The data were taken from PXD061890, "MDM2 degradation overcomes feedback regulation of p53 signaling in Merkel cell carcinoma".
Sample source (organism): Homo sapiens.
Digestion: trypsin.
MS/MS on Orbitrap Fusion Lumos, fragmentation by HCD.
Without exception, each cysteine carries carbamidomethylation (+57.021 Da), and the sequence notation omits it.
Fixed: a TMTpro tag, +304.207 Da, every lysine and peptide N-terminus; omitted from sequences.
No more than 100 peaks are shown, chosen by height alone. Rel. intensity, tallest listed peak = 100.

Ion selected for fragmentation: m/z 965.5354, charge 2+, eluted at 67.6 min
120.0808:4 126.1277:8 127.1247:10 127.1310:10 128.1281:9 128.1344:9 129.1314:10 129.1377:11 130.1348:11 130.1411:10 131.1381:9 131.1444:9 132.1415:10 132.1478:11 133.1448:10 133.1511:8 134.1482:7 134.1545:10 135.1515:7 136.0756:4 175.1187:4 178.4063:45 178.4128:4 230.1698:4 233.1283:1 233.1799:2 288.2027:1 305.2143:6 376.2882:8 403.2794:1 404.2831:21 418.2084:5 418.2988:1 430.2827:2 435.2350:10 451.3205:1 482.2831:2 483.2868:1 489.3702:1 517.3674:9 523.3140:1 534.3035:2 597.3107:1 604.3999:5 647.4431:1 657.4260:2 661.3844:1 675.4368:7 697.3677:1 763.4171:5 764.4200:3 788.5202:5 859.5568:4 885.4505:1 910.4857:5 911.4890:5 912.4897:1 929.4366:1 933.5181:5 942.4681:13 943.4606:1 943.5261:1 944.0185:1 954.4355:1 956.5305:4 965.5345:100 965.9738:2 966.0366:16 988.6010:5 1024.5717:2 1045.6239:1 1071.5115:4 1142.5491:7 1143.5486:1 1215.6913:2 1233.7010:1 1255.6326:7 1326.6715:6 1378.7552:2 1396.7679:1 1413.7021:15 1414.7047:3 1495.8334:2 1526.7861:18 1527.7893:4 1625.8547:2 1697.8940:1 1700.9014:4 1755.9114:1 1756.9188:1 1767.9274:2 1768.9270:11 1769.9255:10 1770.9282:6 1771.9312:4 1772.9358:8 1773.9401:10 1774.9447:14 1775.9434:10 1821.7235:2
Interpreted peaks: reporter ion 126.1277, reporter ion 127.1247, reporter ion 127.1310, reporter ion 128.1281, reporter ion 128.1344, reporter ion 129.1314, reporter ion 129.1377, reporter ion 130.1348, reporter ion 130.1411, reporter ion 131.1381, reporter ion 131.1444, reporter ion 132.1415, reporter ion 132.1478, reporter ion 133.1448, reporter ion 133.1511, reporter ion 134.1482, reporter ion 134.1545, reporter ion 135.1515, immonium Y 136.0756, y1 175.1187, cleaved tag 305.2143, a1 376.2882, b1 404.2831, y3-17 418.2084, y3 435.2350, a2 489.3702, b2 517.3674, y4 534.3035, b3 604.3999, a4 647.4431, b4-18 657.4260, b4 675.4368, y5 697.3677, b5 788.5202, b6 859.5568, y7 885.4505, y8 942.4681, prec-18(2+) 956.5305, prec(2+) 965.5345, prec(2+)+i 966.0366, b7 988.6010, b8 1045.6239, y9 1071.5115, y10 1142.5491, y10+i 1143.5486, b10-18 1215.6913, b10 1233.7010, y11 1255.6326, y12 1326.6715, b11-18 1378.7552, b11 1396.7679, y13 1413.7021, y13+i 1414.7047, b12 1495.8334, y14 1526.7861, y14+i 1527.7893
First choice: VISALAEGSTYVPYR (prob. 99%)
Mods: only the fixed ones; Molecular formula: C82[13C]7H141N19[15N]2O26; Mass error: +1.6 ppm; Explained intensity: 71%; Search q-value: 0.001; Source protein: Kinesin-1 heavy chain (KIF5B, P33176); Residues: 264-278; Organism: Homo sapiens; Specificity: one end was not made by the enzyme